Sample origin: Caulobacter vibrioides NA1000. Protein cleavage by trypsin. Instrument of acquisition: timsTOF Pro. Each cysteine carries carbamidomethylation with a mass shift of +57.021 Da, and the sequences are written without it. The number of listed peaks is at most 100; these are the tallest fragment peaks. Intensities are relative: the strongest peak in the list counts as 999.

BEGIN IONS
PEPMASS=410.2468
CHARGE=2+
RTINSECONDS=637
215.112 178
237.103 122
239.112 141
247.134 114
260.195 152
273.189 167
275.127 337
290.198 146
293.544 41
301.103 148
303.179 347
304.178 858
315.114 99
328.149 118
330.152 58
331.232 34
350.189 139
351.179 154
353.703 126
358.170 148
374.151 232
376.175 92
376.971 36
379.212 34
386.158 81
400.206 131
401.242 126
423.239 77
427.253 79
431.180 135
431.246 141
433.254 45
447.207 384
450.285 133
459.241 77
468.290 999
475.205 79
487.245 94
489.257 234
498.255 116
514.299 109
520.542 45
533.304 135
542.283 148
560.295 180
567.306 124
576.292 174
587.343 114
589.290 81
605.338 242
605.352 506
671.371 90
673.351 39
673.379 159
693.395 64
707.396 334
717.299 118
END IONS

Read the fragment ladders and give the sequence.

Precursor record: m/z 410.2468 | charge 2+ | neutral mass 818.479 Da.

The y ions, taken from the C-terminus, build up from water plus a proton (19.018):
y2 260.195: +241.177 = maybe K + L/I; order not shown
y3 331.232: +71.037 = A
y4 468.290: +137.058 = H
y5 605.352: +137.062 = H
From the end of the y ladder to the whole peptide (MH+): 214.13 = maybe L/I + T; order not shown

b series, N-terminal residue first, counted from a proton (1.007):
b(n) 489.257: +488.250 = residues left unassigned
b(n) 560.295: +71.038 = A
b(n) 673.379: +113.084 = L/I
What remains between the final b ion and the whole peptide (MH+, less water)? 128.10 = K

Together the steps give [214.13 Da]HHALK, with each open stretch written as its mass. L stands for leucine or isoleucine, which have the same mass.

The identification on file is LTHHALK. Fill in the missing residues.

The gap of 214.13 is LT, calculated 214.132.
The peptide's calculated mass is 818.476 Da.

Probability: 0.99
Fragment assignments: 260.195 (y2) | 303.179 (y5²⁺) | 331.232 (y3) | 353.703 (y6²⁺) | 376.175 (internal-THH) | 401.242 (parent-H2O²⁺) | 447.207 (internal-THHA) | 450.285 (y4-H2O) | 468.290 (y4) | 489.257 (b4) | 542.283 (b5-H2O) | 560.295 (b5) | 605.352 (y5) | 673.379 (b6)